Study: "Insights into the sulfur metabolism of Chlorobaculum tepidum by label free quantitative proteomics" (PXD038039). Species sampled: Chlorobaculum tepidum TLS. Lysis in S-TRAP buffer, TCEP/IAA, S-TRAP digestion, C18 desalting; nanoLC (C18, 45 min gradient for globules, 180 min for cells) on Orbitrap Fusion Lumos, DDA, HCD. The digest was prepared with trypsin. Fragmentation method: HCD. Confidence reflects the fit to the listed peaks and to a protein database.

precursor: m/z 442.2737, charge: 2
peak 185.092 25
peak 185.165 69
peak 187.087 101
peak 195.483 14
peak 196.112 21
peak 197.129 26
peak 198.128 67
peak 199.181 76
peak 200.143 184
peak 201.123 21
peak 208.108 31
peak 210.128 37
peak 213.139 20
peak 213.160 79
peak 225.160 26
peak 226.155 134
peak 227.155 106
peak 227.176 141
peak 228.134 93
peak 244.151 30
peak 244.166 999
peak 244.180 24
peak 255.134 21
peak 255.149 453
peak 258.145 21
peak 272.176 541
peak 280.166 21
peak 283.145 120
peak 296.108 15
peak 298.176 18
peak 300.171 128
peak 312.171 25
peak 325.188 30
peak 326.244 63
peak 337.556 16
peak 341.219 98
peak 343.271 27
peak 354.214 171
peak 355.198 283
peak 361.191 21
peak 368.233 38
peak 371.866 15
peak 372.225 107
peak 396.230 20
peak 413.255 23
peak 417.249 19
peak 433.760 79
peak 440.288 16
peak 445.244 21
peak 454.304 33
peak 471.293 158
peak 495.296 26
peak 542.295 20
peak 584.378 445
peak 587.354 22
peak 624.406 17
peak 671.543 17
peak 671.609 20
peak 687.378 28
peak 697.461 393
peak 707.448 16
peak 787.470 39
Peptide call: WLLVQPK
Assignment confidence: 99%
Not ruled out: none found
Mods: none | Chemical formula: C44H70N10O9 | Theoretical neutral mass: 882.5327 Da | Precursor error: +0.1 ppm | Organism: Chlorobaculum tepidum | Neutral mass: 882.533 Da | Stretches of unproven order: P6-K7
Peak labels: y2 (244.166), a2 (272.176), y5 (584.378), y6 (697.461), y3-NH3 (355.198), y3-H2O (354.214), y4 (471.293), internal-LL (227.176), y2-H2O (226.155), b2 (300.171), y3 (372.225), internal-LVQ (341.219), internal-VQ (228.134), internal-LV (213.160), precursor-NH3^2+ (433.760), internal-LL-CO (199.181), internal-LV-CO (185.165), internal-LLV (326.244), internal-LLVQ (454.304), internal-VQP (325.188), b3 (413.255)